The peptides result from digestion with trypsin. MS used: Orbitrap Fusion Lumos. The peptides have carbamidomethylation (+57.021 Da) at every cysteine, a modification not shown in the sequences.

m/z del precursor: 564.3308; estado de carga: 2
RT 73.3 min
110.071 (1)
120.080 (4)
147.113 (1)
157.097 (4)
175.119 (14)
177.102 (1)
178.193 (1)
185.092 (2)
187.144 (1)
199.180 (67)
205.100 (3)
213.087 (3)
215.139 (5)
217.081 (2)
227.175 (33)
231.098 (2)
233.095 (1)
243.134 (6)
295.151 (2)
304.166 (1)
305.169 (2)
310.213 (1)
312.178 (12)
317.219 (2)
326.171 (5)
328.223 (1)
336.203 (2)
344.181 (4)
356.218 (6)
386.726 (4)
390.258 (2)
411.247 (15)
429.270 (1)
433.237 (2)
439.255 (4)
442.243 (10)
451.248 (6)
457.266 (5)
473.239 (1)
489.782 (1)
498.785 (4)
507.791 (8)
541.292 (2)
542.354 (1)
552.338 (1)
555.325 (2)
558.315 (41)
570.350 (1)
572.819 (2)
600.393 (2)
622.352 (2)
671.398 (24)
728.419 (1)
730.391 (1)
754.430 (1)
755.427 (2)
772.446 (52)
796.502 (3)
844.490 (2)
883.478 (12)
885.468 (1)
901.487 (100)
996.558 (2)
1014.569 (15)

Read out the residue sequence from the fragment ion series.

Precursor (2+) at m/z 564.3308: neutral mass 1126.647 Da.

Reading from the C-terminal end, the y series starts at water plus a proton (19.018):
y1 175.119: +156.101 = R
y2 312.178: +137.059 = H
y3 411.247: +99.069 = V
y4 558.315: +147.068 = F
y5 671.398: +113.083 = L/I
y6 772.446: +101.048 = T
y7 901.487: +129.041 = E
y8 1014.569: +113.082 = L/I
The whole peptide (MH+) lies 113.09 above the last y ion, matching L/I

Beginning at a proton (1.007), read the b ions from the N-terminus:
b2 227.175: +226.168 = maybe L/I + L/I
b3 356.218: +129.043 = E
b4 457.266: +101.048 = T
b5 570.350: +113.084 = L/I

The peptide assignment is LLETLFVHR, for which the calculated mass is 1126.650 Da. The mass differences alone cannot distinguish L from I.

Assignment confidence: 0.99
Annotation: immonium H (110.071), immonium F (120.080), y1 (175.119), internal TL-CO (187.144), a2 (199.180), internal ET-H2O (213.087), internal TL (215.139), b2 (227.175), internal ET (231.098), internal LE (243.134), y2-NH3 (295.151), y2 (312.178), internal LET-H2O (326.171), a3 (328.223), y5^2+ (336.203), internal LET (344.181), b3 (356.218), y6^2+ (386.726), y3 (411.247), a4 (429.270), b4-H2O (439.255), y7-H2O^2+ (442.243), y7^2+ (451.248), b4 (457.266), y8-H2O^2+ (498.785), y8^2+ (507.791), y4-NH3 (541.292), a5 (542.354), b5-H2O (552.338), prec-H2O^2+ (555.325), y4 (558.315), b5 (570.350), y5 (671.398), y6-H2O (754.430), y6-NH3 (755.427), y6 (772.446), y7-H2O (883.478), y7 (901.487), y8-H2O (996.558), y8 (1014.569)